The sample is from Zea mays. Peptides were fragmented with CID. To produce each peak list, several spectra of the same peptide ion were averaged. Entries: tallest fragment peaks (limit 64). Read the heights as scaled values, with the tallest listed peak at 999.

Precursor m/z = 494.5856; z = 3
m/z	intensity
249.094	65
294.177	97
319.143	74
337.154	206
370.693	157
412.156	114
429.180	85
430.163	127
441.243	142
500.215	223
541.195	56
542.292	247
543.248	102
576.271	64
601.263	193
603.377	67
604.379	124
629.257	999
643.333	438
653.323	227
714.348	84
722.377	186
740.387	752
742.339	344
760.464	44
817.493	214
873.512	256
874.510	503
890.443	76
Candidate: AQHYELPTTFFK
Chance of being right: 99%
Other contenders: none in contention
Modified residues: none
Intensity explained: 73%
Backbone bonds with an ion: 8 of 11
Matched peaks: y2 (294.177) | b3-H2O (319.143) | b3 (337.154) | y6(2+) (370.693) | internal HYE-H2O (412.156) | internal QHY (429.180) | internal HYE (430.163) | y3 (441.243) | b4 (500.215) | y4 (542.292) | internal HYEL (543.248) | a5 (601.263) | b5 (629.257) | y5 (643.333) | a6 (714.348) | y6-H2O (722.377) | y6 (740.387) | b6 (742.339)